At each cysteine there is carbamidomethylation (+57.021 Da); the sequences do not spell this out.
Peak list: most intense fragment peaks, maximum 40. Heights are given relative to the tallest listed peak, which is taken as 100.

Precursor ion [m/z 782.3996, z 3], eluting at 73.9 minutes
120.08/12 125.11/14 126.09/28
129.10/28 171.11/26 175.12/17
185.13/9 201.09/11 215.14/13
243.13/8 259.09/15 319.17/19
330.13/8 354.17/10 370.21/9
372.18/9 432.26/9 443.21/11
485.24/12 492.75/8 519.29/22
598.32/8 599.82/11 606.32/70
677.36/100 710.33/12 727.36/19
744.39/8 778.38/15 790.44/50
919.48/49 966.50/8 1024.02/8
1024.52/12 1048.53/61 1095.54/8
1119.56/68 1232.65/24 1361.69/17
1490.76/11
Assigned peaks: 175.12 [y1 +R] | 319.17 [y3 +SG] | 432.26 [y4 +L] | 519.29 [y5 +S] | 606.32 [y6 +S] | 677.36 [y7 +A] | 790.44 [y8 +L] | 919.48 [y9 +E] | 1048.53 [y10 +E] | 1119.56 [y11 +A] | 1232.65 [y12 +L] | 1361.69 [y13 +E] | 1024.02 [y19^2+] | 171.11 [b1 +[+42.0106]-K] | 370.21 [b3 +QA] | 485.24 [b4 +D] | 598.32 [b5 +L] | 727.36 [b6 +E] | 492.75 [b8^2+ +KE] | 778.38 [b13^2+] | 710.33 [b6-NH3] | 1095.54 [b9-H2O] | 185.13 [int. LA] | 201.09 [int. AE] | 215.14 [int. LE-CO] | 243.13 [int. LE] | 259.09 [int. EE] | 330.13 [int. AEE] | 354.17 [int. EEL-H2O] | 372.18 [int. EEL] | 443.21 [int. EELA] | 1024.52 [y19^2+ isotope]
Best hit: [+42.0106]-KQADLEKEELAEELASSLSGR (99%)
Molecular formula: C98H165N27O39
Explained intensity: 86%
Protein match: Myosin-11 (MYH11, P35749)
Taxon: Homo sapiens
Neutral mass: 2344.177 Da
Residues whose order the peaks leave open: K7-E8, S19-G20

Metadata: This one is from Homo sapiens. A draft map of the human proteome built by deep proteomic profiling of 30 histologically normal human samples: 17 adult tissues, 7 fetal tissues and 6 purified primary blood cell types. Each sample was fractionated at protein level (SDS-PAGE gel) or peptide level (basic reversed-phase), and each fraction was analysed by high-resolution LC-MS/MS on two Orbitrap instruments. Recorded for this sample: clinical group: histologically normal; time: adult; material: rectum; extract: SDS-PAGE gel protein fractionation; method: gel fractionation, LTQ Orbitrap Elite; fraction: 10. The protease here was trypsin. Which fragmentation method? HCD.